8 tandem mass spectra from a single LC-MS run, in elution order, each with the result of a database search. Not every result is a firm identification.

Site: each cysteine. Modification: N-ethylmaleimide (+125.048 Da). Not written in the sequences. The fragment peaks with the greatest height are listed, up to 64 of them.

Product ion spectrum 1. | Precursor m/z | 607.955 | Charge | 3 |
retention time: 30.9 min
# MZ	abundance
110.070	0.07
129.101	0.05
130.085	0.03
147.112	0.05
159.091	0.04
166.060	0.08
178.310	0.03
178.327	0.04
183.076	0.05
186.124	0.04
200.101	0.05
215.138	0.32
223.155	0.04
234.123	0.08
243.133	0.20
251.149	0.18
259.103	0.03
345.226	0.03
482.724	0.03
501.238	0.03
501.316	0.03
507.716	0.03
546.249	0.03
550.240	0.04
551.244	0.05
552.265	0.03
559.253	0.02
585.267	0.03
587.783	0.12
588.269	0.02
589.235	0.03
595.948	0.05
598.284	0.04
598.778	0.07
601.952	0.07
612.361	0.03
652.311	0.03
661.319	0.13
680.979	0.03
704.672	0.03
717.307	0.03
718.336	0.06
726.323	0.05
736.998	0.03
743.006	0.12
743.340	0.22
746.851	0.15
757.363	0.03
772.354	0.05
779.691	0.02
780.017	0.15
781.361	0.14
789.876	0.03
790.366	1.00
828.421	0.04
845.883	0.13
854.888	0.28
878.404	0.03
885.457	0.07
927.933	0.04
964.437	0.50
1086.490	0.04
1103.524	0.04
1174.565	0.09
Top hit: LESGNFAW(+31.99)GSEHATRK 90%
Peak assignments: 110.070 -> imm H; 129.101 -> y1-H2O; 130.085 -> y1-NH3; 147.112 -> y1; 159.091 -> imm W; 215.138 -> a2; 243.133 -> b2; 259.103 -> int. SGN; 501.238 -> b5; 552.265 -> y9(2+); 587.783 -> y10(2+); 601.952 -> parent-H2O(3+); 612.361 -> y5; 652.311 -> y11-H2O(2+); 661.319 -> y11(2+); 718.336 -> y12(2+); 746.851 -> y13(2+); 781.361 -> y14-H2O(2+); 790.366 -> y14(2+); 828.421 -> y7; 845.883 -> y15-H2O(2+); 854.888 -> y15(2+); 885.457 -> y8; 1086.490 -> y9-NH3; 1103.524 -> y9; 1174.565 -> y10

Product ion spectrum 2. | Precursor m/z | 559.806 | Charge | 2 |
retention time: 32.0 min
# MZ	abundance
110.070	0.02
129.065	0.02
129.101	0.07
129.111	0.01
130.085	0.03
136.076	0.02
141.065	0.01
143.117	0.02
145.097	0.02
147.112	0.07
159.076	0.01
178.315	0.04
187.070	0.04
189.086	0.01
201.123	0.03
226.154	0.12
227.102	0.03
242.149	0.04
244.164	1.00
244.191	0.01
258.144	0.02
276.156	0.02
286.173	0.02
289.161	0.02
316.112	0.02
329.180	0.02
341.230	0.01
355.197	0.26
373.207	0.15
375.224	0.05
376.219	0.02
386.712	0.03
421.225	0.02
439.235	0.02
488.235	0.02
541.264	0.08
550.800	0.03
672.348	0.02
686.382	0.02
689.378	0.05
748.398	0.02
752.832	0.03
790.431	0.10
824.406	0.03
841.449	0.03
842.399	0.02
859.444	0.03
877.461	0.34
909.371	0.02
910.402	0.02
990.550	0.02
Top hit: AGISTQSVVEK 99%
Peak assignments: 129.065 -> b2; 129.101 -> y1-H2O; 130.085 -> y1-NH3; 147.112 -> y1; 242.149 -> b3; 258.144 -> y2-H2O; 276.156 -> y2; 286.173 -> int. SVV; 329.180 -> b4; 375.224 -> y3; 386.712 -> y7-H2O(2+); 439.235 -> y8(2+); 541.264 -> b6-NH3; 550.800 -> parent-H2O(2+); 672.348 -> y6-NH3; 689.378 -> y6; 790.431 -> y7; 859.444 -> y8-H2O; 877.461 -> y8; 990.550 -> y9

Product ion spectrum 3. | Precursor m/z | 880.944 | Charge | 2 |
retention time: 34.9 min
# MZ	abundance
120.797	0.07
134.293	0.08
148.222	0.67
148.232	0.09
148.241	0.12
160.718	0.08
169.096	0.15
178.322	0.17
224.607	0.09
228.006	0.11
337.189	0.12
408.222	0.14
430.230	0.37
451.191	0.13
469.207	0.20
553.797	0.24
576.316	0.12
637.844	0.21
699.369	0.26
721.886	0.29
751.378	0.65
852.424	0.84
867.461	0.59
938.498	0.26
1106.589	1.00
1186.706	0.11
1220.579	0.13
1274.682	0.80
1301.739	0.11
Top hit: SSGSPAPAPAAPAPTAPGEK 90%
Peak assignments: 169.096 -> int. PA; 337.189 -> int. PAPA; 430.230 -> y4; 469.207 -> b6-H2O; 553.797 -> y12(2+); 637.844 -> y14(2+); 699.369 -> y7; 721.886 -> y16(2+); 867.461 -> y9; 938.498 -> y10; 1106.589 -> y12; 1274.682 -> y14

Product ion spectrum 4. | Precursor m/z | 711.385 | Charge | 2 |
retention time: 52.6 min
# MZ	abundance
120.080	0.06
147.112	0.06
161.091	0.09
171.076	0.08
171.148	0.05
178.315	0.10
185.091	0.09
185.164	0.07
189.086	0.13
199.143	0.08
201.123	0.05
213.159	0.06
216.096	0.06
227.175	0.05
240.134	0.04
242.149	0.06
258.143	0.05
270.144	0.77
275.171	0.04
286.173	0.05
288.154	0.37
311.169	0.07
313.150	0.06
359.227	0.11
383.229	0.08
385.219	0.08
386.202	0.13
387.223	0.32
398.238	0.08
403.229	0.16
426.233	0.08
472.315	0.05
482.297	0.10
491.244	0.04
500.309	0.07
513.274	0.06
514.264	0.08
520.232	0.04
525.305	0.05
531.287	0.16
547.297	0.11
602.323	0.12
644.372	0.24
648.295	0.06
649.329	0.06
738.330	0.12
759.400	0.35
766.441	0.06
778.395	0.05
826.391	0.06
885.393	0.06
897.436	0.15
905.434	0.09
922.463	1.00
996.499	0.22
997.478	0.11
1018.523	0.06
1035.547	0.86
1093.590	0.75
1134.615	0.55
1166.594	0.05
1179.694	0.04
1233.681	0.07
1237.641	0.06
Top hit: TSVVLYDIQQQK 99%
Peak assignments: 147.112 -> y1; 161.091 -> a2; 171.076 -> b2-H2O; 171.148 -> int. VV-CO; 185.164 -> int. VL-CO; 189.086 -> b2; 199.143 -> int. VV; 213.159 -> int. VL; 242.149 -> int. IQ; 258.143 -> y2-NH3; 270.144 -> b3-H2O; 275.171 -> y2; 286.173 -> int. SVV; 288.154 -> b3; 359.227 -> a4; 385.219 -> y3-H2O; 386.202 -> y3-NH3; 387.223 -> b4; 403.229 -> y3; 472.315 -> a5; 482.297 -> b5-H2O; 500.309 -> b5; 513.274 -> y4-H2O; 514.264 -> y4-NH3; 531.287 -> y4; 644.372 -> y5; 759.400 -> y6; 778.395 -> b7; 905.434 -> y7-NH3; 922.463 -> y7; 1018.523 -> y8-NH3; 1035.547 -> y8; 1134.615 -> y9; 1233.681 -> y10

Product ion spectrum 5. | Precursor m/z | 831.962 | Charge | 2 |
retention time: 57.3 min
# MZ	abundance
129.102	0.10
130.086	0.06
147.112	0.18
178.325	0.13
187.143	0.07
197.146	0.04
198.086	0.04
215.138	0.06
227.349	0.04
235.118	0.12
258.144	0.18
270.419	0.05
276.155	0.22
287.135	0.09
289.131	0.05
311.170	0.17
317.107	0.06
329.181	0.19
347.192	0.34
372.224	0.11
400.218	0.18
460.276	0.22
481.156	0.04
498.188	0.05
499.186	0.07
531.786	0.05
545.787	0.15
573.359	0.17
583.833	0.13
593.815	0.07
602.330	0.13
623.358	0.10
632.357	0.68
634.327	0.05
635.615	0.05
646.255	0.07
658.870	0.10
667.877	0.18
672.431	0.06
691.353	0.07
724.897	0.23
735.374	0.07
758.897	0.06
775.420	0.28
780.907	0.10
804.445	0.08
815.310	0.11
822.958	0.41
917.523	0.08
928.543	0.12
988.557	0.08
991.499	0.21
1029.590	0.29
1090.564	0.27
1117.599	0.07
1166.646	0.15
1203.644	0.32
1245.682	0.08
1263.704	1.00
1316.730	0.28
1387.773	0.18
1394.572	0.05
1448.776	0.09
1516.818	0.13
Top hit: ITNAPHTQQVLLAEK 99%
Peak assignments: 129.102 -> y1-H2O; 130.086 -> y1-NH3; 147.112 -> y1; 187.143 -> a2; 215.138 -> b2; 235.118 -> int. PH; 258.144 -> y2-H2O; 276.155 -> y2; 287.135 -> int. TNA; 311.170 -> b3-H2O; 329.181 -> b3; 347.192 -> y3; 372.224 -> a4; 400.218 -> b4; 460.276 -> y4; 545.787 -> b10(2+); 573.359 -> y5; 583.833 -> y10(2+); 593.815 -> b11-NH3(2+); 602.330 -> b11(2+); 623.358 -> y11-H2O(2+); 632.357 -> y11(2+); 634.327 -> b6; 658.870 -> b12(2+); 667.877 -> y12(2+); 672.431 -> y6; 691.353 -> int. PHTQQV; 724.897 -> y13(2+); 735.374 -> b7; 758.897 -> b14(2+); 775.420 -> y14(2+); 822.958 -> parent-H2O(2+); 928.543 -> y8; 991.499 -> b9; 1029.590 -> y9; 1090.564 -> b10; 1166.646 -> y10; 1203.644 -> b11; 1245.682 -> y11-H2O; 1263.704 -> y11; 1316.730 -> b12; 1387.773 -> b13; 1448.776 -> y13; 1516.818 -> b14

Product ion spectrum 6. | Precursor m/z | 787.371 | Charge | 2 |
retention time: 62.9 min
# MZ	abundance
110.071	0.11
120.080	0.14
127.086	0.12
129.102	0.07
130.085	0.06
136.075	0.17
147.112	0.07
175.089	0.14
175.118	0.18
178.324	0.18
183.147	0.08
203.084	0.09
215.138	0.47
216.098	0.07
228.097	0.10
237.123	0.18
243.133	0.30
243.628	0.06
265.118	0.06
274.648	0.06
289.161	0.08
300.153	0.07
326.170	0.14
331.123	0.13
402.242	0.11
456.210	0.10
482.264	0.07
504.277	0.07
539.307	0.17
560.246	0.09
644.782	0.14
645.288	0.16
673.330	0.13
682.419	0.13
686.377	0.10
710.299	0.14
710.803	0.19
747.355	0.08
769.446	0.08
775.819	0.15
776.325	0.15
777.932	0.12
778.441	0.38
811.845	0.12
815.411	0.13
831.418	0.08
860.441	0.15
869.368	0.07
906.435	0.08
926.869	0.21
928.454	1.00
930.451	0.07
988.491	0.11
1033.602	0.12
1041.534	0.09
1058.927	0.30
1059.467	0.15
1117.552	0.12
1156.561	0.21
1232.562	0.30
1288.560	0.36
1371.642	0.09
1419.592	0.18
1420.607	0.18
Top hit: AMSQDLPSALEHM(+15.99)K 75%; or AMSQDLPSALEH(+15.99)MK 20%
Positional isomers that this scan does not fully resolve.
Peak assignments (top candidate): 110.071 -> imm H; 129.102 -> y1-H2O; 130.085 -> y1-NH3; 147.112 -> y1; 175.089 -> a2; 203.084 -> b2; 326.170 -> int. DLP; 331.123 -> int. SQD; 560.246 -> y4; 673.330 -> y5; 928.454 -> y8; 1041.534 -> y9; 1156.561 -> y10; 1371.642 -> y12

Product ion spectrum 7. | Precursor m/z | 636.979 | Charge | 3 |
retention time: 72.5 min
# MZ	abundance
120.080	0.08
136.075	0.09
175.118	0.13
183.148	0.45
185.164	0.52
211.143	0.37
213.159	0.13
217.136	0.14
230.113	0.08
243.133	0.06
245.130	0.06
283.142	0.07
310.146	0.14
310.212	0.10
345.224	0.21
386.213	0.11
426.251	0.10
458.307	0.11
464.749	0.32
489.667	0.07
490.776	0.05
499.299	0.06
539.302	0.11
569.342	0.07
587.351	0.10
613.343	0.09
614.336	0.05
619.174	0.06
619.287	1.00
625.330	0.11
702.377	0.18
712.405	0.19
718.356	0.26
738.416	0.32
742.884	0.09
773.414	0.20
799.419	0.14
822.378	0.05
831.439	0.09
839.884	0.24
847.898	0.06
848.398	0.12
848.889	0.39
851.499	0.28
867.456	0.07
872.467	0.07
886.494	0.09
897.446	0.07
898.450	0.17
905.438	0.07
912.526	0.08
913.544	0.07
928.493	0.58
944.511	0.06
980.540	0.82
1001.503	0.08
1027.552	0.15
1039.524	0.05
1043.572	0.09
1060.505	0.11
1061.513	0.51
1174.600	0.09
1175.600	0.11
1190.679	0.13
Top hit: VISEQQGQELADELGLR with an aluminium ion in place of three protons (+23.958 Da); the site is not settled 90%
Peak assignments: 175.118 -> y1; 185.164 -> a2; 213.159 -> b2; 345.224 -> y3; 458.307 -> y4; 569.342 -> y5-H2O; 587.351 -> y5; 702.377 -> y6; 773.414 -> y7; 839.884 -> y15-H2O(2+); 848.889 -> y15(2+); 886.494 -> y8; 905.438 -> y16(2+)

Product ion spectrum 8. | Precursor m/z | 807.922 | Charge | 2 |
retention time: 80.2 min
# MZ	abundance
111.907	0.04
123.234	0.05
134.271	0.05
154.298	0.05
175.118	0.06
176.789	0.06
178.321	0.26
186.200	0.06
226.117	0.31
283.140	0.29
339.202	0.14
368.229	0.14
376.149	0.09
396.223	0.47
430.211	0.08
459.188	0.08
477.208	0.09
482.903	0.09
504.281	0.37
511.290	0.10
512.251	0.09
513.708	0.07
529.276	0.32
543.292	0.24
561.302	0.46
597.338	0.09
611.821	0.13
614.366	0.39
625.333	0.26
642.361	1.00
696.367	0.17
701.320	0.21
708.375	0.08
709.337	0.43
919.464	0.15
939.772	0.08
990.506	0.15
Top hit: NAPQTLAPIPYDTTI 90%
Peak assignments: 283.140 -> b3; 376.149 -> int. PYD; 511.290 -> int. PQTLA; 512.251 -> b5; 597.338 -> a6; 625.333 -> b6; 696.367 -> b7; 709.337 -> y6; 919.464 -> y8; 990.506 -> y9

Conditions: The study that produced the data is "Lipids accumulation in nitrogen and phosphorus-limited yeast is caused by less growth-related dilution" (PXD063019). The study covers Yarrowia lipolytica and Rhodotorula toruloides. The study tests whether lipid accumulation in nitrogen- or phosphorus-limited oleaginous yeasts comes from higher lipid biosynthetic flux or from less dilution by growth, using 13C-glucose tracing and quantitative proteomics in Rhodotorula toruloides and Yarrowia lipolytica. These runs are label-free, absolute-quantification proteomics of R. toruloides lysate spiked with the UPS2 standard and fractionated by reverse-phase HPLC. Sample details: strain: IFO0880; material: cells; method: label-free data-dependent acquisition, Orbitrap Fusion Lumos. Peptides were produced with trypsin as the protease. The method of fragmentation was HCD.